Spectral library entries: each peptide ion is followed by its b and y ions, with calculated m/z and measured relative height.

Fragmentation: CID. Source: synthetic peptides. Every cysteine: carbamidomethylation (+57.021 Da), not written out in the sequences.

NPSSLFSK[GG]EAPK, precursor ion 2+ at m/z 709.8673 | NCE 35
212.103 <2> <b2+>
244.166 <24> <y2+>
299.135 <3> <b3+>
315.203 <13> <y3+>
386.167 <3> <b4+>
387.211 <1> <y6++>
444.245 <12> <y4+>
460.745 <2> <y7++>
488.248 <1> <b8++>
499.251 <5> <b5+>
517.287 <2> <y8++>
560.803 <7> <y9++>
588.288 <4> <b10++>
604.320 <45> <y10++>
636.815 <3> <b11++>
646.320 <17> <b6+>
652.846 <100> <y11++>
686.383 <30> <y5+>
733.352 <6> <b7+>
773.415 <42> <y6+>
920.484 <62> <y7+>
975.489 <10> <b8+>
1033.568 <19> <y8+>
1104.532 <13> <b9+>
1120.600 <28> <y9+>
1175.569 <35> <b10+>
1207.632 <7> <y10+>
1272.622 <1> <b11+>
1304.684 <2> <y11+>

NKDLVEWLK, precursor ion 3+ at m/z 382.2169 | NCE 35
130.602 <3> <y2++>
147.113 <6> <y1+>
223.642 <2> <y3++>
243.145 <2> <b2+>
260.197 <3> <y2+>
285.666 <52> <b5++>
288.163 <13> <y4++>
337.697 <8> <y5++>
350.187 <22> <b6++>
358.172 <2> <b3+>
443.227 <4> <b7++>
446.276 <21> <y3+>
451.753 <5> <y7++>
471.256 <55> <b4+>
499.769 <3> <b8++>
515.800 <15> <y8++>
570.325 <13> <b5+>
575.319 <100> <y4+>
674.387 <2> <y5+>
699.367 <1> <b6+>

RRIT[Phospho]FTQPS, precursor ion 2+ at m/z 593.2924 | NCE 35
203.103 <45> <y2+>
304.157 <2> <b4++>
313.210 <15> <b2+>
331.161 <6> <y3+>
377.692 <11> <b5++>
426.294 <7> <b3+>
428.215 <8> <b6++>
432.209 <6> <y4+>
492.245 <100> <b7++>
515.242 <2> <y8++>
540.771 <21> <b8++>
579.277 <22> <y5+>
607.308 <14> <b4+>
754.376 <27> <b5+>
760.291 <3> <y6+>
855.424 <13> <b6+>
873.375 <2> <y7+>
983.482 <83> <b7+>
1029.476 <4> <y8+>

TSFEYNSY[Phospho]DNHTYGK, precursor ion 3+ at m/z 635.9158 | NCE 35
189.087 <2> <b2+>
360.177 <1> <y6++>
465.198 <2> <b4+>
468.245 <2> <y4+>
539.206 <1> <y8++>
582.721 <4> <y9++>
605.304 <1> <y5+>
719.347 <1> <y6+>
721.275 <16> <y11++>
785.796 <21> <y12++>
851.807 <2> <b13++>
859.330 <100> <y13++>
902.846 <8> <y14++>

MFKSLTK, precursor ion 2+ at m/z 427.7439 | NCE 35
147.113 <6> <y1+>
248.160 <5> <y2+>
279.116 <19> <b2+>
288.689 <3> <y5++>
361.245 <2> <y3+>
362.224 <18> <y6++>
407.211 <3> <b3+>
448.277 <31> <y4+>
494.243 <2> <b4+>
576.372 <100> <y5+>
607.327 <5> <b5+>
708.375 <20> <b6+>
723.440 <62> <y6+>

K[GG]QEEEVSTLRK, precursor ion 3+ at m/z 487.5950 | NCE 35
147.113 <4> <y1+>
186.106 <4> <b2++>
250.627 <2> <b3++>
259.176 <8> <y4++>
303.214 <25> <y2+>
315.148 <4> <b4++>
352.227 <37> <y6++>
371.204 <17> <b2+>
379.669 <8> <b5++>
416.298 <32> <y3+>
429.204 <12> <b6++>
472.720 <51> <b7++>
481.269 <100> <y8++>
500.246 <14> <b3+>
517.346 <35> <y4+>
523.243 <6> <b8++>
545.791 <67> <y9++>
579.786 <13> <b9++>
604.378 <78> <y5+>
609.820 <42> <y10++>
629.289 <22> <b4+>
657.836 <43> <b10++>
703.446 <13> <y6+>
758.332 <44> <b5+>
832.489 <2> <y7+>
857.400 <10> <b6+>
944.432 <2> <b7+>

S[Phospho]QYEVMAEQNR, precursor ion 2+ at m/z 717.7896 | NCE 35
289.162 <10> <y2+>
296.064 <6> <b2+>
417.220 <29> <y3+>
459.128 <18> <b3+>
546.263 <50> <y4+>
570.261 <12> <y9++>
588.170 <29> <b4+>
617.300 <67> <y5+>
634.290 <2> <y10++>
687.239 <36> <b5+>
748.341 <100> <y6+>
818.279 <8> <b6+>
847.409 <52> <y7+>
889.316 <7> <b7+>
976.452 <30> <y8+>
1018.359 <8> <b8+>
1139.515 <12> <y9+>
1146.417 <4> <b9+>
1260.460 <3> <b10+>

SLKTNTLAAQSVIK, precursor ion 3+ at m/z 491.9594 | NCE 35
147.113 <2> <y1+>
201.123 <3> <b2+>
260.197 <3> <y2+>
287.682 <1> <y5++>
323.200 <13> <y6++>
329.218 <3> <b3+>
359.265 <24> <y3+>
379.724 <46> <b7++>
415.261 <40> <y8++>
446.297 <7> <y4+>
450.761 <11> <b9++>
465.785 <13> <y9++>
514.790 <6> <b10++>
558.306 <5> <b11++>
574.356 <15> <y5+>
607.841 <6> <b12++>
637.377 <8> <y12++>
645.357 <69> <b6+>
664.383 <17> <b13++>
693.919 <2> <y13++>
716.430 <100> <y7+>
758.441 <12> <b7+>
829.478 <5> <b8+>

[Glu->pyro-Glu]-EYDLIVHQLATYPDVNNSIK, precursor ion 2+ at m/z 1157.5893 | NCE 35
390.130 <2> <b3+>
461.272 <7> <y4+>
503.214 <17> <b4+>
575.315 <12> <y5+>
575.791 <4> <y10++>
582.806 <3> <b10++>
611.309 <5> <y11++>
616.298 <21> <b5+>
633.330 <3> <b11++>
667.851 <3> <y12++>
674.383 <30> <y6+>
714.862 <7> <b12++>
715.366 <9> <b6+>
731.880 <5> <y13++>
763.388 <4> <b13++>
789.410 <4> <y7+>
800.410 <27> <y14++>
820.901 <5> <b14++>
849.944 <11> <y15++>
852.425 <28> <b7+>
870.436 <8> <b15++>
886.463 <100> <y8+>
906.486 <9> <y16++>
927.457 <5> <b16++>
963.028 <26> <y17++>
980.484 <55> <b8+>
984.479 <7> <b17++>
1020.542 <6> <y18++>
1027.995 <10> <b18++>
1049.526 <45> <y9+>
1084.537 <14> <b19++>
1093.568 <91> <b9+>
1102.073 <17> <y19++>
1150.574 <2> <y10+>
1164.605 <25> <b10+>
1221.611 <55> <y11+>
1265.652 <23> <b11+>
1334.695 <33> <y12+>
1428.716 <26> <b12+>
1462.754 <19> <y13+>
1525.769 <2> <b13+>
1599.812 <32> <y14+>
1640.796 <20> <b14+>
1698.881 <12> <y15+>
1739.864 <10> <b15+>
1811.965 <1> <y16+>
1853.907 <4> <b16+>
1967.950 <3> <b17+>

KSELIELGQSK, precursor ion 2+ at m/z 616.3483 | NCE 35
216.134 <6> <b2+>
234.145 <8> <y2+>
331.179 <1> <y6++>
345.177 <7> <b3+>
362.203 <3> <y3+>
419.225 <28> <y4+>
444.263 <2> <y8++>
458.261 <9> <b4+>
499.779 <2> <b9++>
508.785 <5> <y9++>
532.309 <39> <y5+>
543.295 <8> <b10++>
552.301 <2> <y10++>
571.345 <25> <b5+>
661.352 <58> <y6+>
700.388 <16> <b6+>
774.436 <50> <y7+>
813.472 <18> <b7+>
870.493 <7> <b8+>
887.520 <32> <y8+>
998.552 <16> <b9+>
1016.562 <38> <y9+>
1085.584 <20> <b10+>
1103.594 <100> <y10+>